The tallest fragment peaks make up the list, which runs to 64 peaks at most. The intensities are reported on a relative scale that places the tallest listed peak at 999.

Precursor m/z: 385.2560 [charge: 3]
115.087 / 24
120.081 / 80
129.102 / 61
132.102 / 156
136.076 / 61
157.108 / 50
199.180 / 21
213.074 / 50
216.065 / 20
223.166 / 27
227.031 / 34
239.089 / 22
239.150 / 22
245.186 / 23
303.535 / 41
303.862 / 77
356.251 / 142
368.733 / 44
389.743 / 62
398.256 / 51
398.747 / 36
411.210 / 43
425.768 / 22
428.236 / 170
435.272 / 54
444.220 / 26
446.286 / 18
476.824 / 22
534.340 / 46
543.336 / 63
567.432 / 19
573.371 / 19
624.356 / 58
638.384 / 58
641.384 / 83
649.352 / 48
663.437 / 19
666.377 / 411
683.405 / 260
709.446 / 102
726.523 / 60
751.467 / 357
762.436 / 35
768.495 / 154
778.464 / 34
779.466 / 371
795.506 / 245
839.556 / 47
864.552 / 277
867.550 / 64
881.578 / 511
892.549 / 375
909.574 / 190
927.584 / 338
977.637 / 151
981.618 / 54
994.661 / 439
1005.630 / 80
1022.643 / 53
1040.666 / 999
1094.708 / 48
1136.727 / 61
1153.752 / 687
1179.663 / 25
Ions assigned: precursor (1153.752); a7 (881.578); b5-NH3 (666.377); b7-NH3 (892.549); b6-NH3 (779.466); b5 (683.405); b7 (909.574); b3 (428.236); y1 (132.102); b8-NH3 (1005.630); b6-H2O 2+ (389.743); y6 (726.523); b2 2+ (157.108); b3-NH3 (411.210); b6 2+ (398.747); y2 (245.186); b7-H2O 2+ (446.286)
Top candidate: RRDVRILLL [0.99]
PTMs: none | Mass error: +0.6 ppm | Bond coverage: 6 of 8 | Protein: Mitochondrial Rho GTPase 2 (RHOT2, Q8IXI1) | Position in protein: 2-10

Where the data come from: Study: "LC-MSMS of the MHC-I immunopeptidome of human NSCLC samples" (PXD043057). The sample was obtained from Homo sapiens. Sample conditions: material: lung tumor tissue; clinical group: non-small cell lung carcinoma; extract: MHC class I immunoprecipitation (W6/32), eluted peptides. Protease digestion: not performed. Acquired on orbitrap.